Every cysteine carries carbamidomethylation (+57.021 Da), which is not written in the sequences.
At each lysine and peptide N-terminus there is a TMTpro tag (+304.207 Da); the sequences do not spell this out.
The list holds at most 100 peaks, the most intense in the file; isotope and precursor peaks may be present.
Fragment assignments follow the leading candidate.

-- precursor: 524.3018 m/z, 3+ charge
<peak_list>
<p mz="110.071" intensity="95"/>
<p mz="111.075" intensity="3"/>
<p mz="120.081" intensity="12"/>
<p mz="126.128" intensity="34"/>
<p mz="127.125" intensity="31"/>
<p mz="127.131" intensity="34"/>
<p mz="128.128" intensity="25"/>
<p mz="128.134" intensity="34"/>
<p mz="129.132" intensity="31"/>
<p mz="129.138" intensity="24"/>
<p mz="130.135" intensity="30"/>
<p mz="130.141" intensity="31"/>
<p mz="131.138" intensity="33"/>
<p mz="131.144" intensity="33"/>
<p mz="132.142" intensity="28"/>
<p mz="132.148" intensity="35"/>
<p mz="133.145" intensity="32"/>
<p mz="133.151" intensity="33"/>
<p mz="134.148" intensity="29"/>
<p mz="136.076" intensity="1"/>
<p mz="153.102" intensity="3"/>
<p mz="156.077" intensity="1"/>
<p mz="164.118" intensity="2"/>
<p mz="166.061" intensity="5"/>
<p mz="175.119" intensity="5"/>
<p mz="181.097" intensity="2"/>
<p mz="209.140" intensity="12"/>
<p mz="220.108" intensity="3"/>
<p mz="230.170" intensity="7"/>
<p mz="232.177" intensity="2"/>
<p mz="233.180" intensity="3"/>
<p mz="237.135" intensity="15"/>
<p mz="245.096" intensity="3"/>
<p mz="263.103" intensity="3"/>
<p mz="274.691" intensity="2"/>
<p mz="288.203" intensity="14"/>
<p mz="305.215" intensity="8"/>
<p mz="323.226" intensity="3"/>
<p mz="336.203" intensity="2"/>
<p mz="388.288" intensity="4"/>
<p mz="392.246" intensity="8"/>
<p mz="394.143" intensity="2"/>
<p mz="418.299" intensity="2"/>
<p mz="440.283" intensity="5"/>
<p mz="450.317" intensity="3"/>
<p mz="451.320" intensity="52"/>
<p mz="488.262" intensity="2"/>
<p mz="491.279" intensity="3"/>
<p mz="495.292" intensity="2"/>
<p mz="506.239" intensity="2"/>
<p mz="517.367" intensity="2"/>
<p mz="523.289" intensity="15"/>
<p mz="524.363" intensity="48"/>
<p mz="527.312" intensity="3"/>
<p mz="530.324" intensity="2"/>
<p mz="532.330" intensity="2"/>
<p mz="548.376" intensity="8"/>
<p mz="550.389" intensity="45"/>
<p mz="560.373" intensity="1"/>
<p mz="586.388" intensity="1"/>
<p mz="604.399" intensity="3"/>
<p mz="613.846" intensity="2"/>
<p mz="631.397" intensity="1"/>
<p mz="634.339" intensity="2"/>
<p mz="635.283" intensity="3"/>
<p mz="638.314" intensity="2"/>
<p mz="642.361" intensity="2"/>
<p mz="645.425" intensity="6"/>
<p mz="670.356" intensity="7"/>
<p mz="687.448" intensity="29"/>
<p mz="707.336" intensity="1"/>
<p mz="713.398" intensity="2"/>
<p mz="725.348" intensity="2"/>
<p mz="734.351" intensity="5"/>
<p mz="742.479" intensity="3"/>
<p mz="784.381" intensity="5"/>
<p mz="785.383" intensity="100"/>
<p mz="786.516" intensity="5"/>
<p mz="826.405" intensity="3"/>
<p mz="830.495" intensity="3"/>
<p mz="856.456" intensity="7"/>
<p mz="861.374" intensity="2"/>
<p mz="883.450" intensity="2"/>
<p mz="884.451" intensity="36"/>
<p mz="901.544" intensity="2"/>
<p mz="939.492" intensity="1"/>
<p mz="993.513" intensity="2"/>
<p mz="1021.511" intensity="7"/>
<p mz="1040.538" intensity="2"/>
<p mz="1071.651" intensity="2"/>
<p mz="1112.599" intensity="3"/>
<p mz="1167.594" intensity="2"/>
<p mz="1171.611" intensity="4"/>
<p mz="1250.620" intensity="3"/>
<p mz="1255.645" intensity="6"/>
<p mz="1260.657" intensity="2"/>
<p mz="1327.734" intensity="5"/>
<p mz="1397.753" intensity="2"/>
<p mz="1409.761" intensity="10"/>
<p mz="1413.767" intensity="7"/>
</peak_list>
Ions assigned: y1+ +K 451.320, y2+ +V 550.389, y3+ +H 687.448, y4+ +V 786.516, y5+ +D 901.544, b1+ +S 392.246, b3+ +MF 670.356, b4+ +D 785.383, b5+ +V 884.451, b6+ +H 1021.511, a2+ 495.292, a3+ 642.361, a5+ 856.456, a6+ 993.513, int(VH-CO) 209.140, int(VH) 237.135, int(FD) 263.103, int(VHV) 336.203, int(MFD) 394.143, H immonium 110.071, F immonium 120.081, whole tag 305.215, tag reporter 126.128, tag reporter 127.125, tag reporter 127.131, tag reporter 128.128, tag reporter 128.134, tag reporter 129.132, tag reporter 129.138, tag reporter 130.135, tag reporter 130.141, tag reporter 131.138, tag reporter 131.144, tag reporter 132.142, tag reporter 132.148, tag reporter 133.145, tag reporter 133.151, tag reporter 134.148, H immonium M+1 111.075
Putative peptide: SMFDVHVK [confident, 99%]
Chemical formula: C59[13C]14H117N13[15N]4O18S | Calculated mass: 1569.8834 Da | Precursor mass error: +0.1 ppm | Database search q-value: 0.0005 | Neutral mass: 1569.884 Da | Peptide ends: one end was not made by the enzyme | Order taken from the database: M2-F3

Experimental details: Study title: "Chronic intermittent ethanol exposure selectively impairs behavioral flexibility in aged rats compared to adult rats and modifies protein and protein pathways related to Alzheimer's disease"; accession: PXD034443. The specimen is from Rattus norvegicus. Conditions of this sample: material: hippocampus; time: young adult (8 weeks old at start); tmt mix: ethanol gavage and water gavage rats; fraction: 11. Protein digestion was performed with trypsin. What were the spectra measured on? Q Exactive HF.